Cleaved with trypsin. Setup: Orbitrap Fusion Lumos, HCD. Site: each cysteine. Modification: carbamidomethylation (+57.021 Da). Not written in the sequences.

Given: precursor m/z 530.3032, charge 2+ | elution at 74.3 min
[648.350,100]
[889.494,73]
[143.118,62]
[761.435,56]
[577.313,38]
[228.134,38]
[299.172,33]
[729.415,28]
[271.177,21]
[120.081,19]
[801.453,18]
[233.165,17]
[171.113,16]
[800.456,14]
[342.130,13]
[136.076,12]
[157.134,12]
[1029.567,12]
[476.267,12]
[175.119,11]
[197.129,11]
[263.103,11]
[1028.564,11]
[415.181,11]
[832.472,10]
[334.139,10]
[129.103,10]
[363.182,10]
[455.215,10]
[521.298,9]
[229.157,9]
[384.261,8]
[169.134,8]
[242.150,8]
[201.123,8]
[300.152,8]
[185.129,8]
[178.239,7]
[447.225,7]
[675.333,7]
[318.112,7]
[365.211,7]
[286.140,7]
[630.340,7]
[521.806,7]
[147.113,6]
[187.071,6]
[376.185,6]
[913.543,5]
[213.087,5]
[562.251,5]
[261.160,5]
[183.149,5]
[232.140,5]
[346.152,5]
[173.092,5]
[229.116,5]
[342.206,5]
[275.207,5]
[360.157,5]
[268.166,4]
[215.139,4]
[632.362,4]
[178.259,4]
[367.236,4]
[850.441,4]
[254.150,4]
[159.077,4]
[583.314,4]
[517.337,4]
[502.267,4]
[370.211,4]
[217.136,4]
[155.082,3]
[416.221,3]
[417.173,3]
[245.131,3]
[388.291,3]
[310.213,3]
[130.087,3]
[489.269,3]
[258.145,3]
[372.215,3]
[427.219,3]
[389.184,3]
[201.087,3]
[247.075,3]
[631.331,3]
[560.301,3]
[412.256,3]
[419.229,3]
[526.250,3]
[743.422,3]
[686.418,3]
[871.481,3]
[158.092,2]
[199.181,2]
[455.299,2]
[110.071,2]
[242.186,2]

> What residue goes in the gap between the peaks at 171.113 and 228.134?
Peak-to-peak difference 57.021; matches glycine (G), residue mass 57.021.

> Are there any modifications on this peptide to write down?
No, none.

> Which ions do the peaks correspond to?
| m/z | ion |
|---|---|
| 175.119 | y1 |
| 232.140 | y2 |
| 363.182 | y3 |
| 476.267 | y4 |
| 577.313 | y5 |
| 648.350 | y6 |
| 761.435 | y7 |
| 832.472 | y8 |
| 889.494 | y9 |
| 171.113 | b2 |
| 228.134 | b3 |
| 299.172 | b4 |
| 412.256 | b5 |
| 158.092 | y1-NH3 |
| 346.152 | y3-NH3 |
| 630.340 | y6-H2O |
| 743.422 | y7-H2O |
| 372.215 | y7-H2O^2+ |
| 871.481 | y9-H2O |
| 143.118 | a2 |
| 271.177 | a4 |
| 384.261 | a5 |
| 521.298 | precursor-H2O^2+ |
| 155.082 | internal-AT-H2O |
| 157.134 | internal-AI-CO |
| 173.092 | internal-AT |
| 185.129 | internal-AI |
| 197.129 | internal-TI-H2O |
| 215.139 | internal-TI |
| 217.136 | internal-IM-CO |
| 242.150 | internal-IGA |
| 245.131 | internal-IM |

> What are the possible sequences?
  GIGAIATIMGR: secure, 99%
Probable co-eluting peptide: IFDAIDIAPDELKK, 3+, precursor 529.96. Ions: y1 147.113, b2 261.160, y2 275.207, b3 376.185, y3 388.291, b4 447.225, y4 517.337, y5 632.362, b6 675.333, y6 729.415, y7 800.456, y8 913.543, y9 1028.564